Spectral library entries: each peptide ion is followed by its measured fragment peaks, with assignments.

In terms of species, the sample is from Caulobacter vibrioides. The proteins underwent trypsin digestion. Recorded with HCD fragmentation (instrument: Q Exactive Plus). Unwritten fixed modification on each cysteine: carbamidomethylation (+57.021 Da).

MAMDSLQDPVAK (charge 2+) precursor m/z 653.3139
> 101.0714 8 (imm. Q);
> 102.0554 8;
> 104.0533 100 (imm. M);
> 110.0715 7;
> 120.0808 21;
> 129.1022 23 (y1-H2O);
> 130.0685 26;
> 130.0861 6 (y1-NH3);
> 136.0755 18;
> 147.1124 23 (y1);
> 148.0600 23;
> 169.0971 15;
> 171.1129 5 (int. VA);
> 175.0899 82 (a2);
> 197.1276 8 (int. PV);
> 199.1080 7;
> 203.0671 8 (int. DS);
> 203.0846 95 (b2);
> 215.1374 7;
> 218.1503 22 (y2);
> 227.1026 5;
> 247.0733 18 (int. MD);
> 328.1514 8;
> 334.1086 6 (int. MDS);
> 340.1857 8;
> 355.1617 5;
> 414.2703 76 (y4);
> 521.0831 21;
> 529.3002 8 (y5);
> 572.2743 6;
> 636.3427 9;
> 640.3331 7 (y6-NH3);
> 657.3582 14 (y6);
> 770.4420 18 (y7);
> 806.4489 8;
> 843.3512 7;
> 857.4708 30 (y8);
> 874.4802 8;
> 972.4983 38 (y9);
> 1103.5292 25 (y10)
Match probability: 0.99

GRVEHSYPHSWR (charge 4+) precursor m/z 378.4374
> 110.0716 100 (imm. H);
> 129.1020 2;
> 136.0759 19 (imm. Y);
> 175.1195 15 (y1);
> 197.1033 8 (b2-NH3);
> 207.1242 4 (int. PH-CO);
> 214.1290 11 (b2);
> 223.1069 18;
> 225.0984 2 (int. HS);
> 235.1192 9 (int. PH);
> 246.1236 8 (int. SW-CO);
> 274.1176 6 (int. SW);
> 276.1556 37;
> 284.1446 2 (y4-H2O^2);
> 290.1524 18 (b5^2);
> 293.1479 10 (y4^2);
> 313.1973 3 (b3);
> 319.6713 6;
> 324.6622 10 (b6-H2O^2);
> 332.6691 7 (y5-H2O^2);
> 333.6703 14 (b6^2);
> 339.8366 8;
> 341.6737 14 (y5^2);
> 345.8408 11;
> 361.1987 10 (y2);
> 369.4315 3;
> 374.1828 3 (prec-NH3^4);
> 392.1983 12;
> 401.2039 8;
> 406.1940 12 (b7-H2O^2);
> 414.2463 8 (a4);
> 415.1993 7 (b7^2);
> 430.2196 2 (y3-H2O);
> 442.2393 18 (b4);
> 448.2305 41 (y3);
> 585.2903 7 (y4);
> 648.3191 3 (b6-H2O);
> 666.3281 6 (b6);
> 682.3386 10 (y5);
> 829.3894 7 (b7)
Match probability: 0.99